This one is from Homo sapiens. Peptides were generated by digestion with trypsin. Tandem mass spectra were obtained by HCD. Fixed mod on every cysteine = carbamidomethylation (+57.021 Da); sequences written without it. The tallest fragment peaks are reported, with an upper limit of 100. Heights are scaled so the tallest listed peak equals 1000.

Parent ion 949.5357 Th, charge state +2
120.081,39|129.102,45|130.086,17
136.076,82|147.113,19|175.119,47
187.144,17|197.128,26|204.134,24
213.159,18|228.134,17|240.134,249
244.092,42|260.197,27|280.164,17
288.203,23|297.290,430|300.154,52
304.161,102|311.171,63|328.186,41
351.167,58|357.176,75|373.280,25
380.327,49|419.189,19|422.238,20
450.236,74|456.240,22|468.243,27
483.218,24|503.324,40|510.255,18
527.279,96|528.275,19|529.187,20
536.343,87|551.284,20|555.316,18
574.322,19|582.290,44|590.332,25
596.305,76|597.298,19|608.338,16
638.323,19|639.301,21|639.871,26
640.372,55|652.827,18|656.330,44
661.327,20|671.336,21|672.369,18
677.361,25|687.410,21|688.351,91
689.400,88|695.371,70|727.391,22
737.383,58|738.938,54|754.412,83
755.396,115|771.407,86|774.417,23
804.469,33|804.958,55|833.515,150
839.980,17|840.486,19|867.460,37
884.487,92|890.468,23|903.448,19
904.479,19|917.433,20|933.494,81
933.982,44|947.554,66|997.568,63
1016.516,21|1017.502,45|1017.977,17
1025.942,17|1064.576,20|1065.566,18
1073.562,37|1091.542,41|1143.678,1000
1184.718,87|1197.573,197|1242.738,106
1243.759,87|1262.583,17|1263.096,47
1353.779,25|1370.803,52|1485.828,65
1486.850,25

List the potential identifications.
(ac)-GTVLDQVPVNPSLYLIK
Assignment confidence: 99%

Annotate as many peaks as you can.
147.113 (y1); 260.197 (y2); 373.280 (y3); 536.343 (y4); 833.515 (y7); 947.554 (y8); 1143.678 (y10); 1242.738 (y11); 1370.803 (y12); 1485.828 (y13); 300.154 (b3); 528.275 (b5); 656.330 (b6); 755.396 (b7); 1065.566 (b10); 129.102 (y1-H2O); 130.086 (y1-NH3); 1353.779 (y12-NH3); 840.486 (y15-H2O 2+); 510.255 (b5-H2O); 638.323 (b6-H2O); 639.301 (b6-NH3); 737.383 (b7-H2O); 933.494 (b9-H2O); 311.171 (internal PVN); 328.186 (internal VLD); 357.176 (internal LDQ); 503.324 (internal LYLI); 574.322 (internal PSLYL); 608.338 (internal PVNPSL); 687.410 (internal PSLYLI); 136.076 (Y immonium)

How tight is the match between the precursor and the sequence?
Using the theoretical m/z of 949.5353, one obtains an error of +0.4 ppm.

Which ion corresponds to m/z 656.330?
That peak, m/z 656.330, is b6: the first 6 residues (GTVLDQ), charge 1+.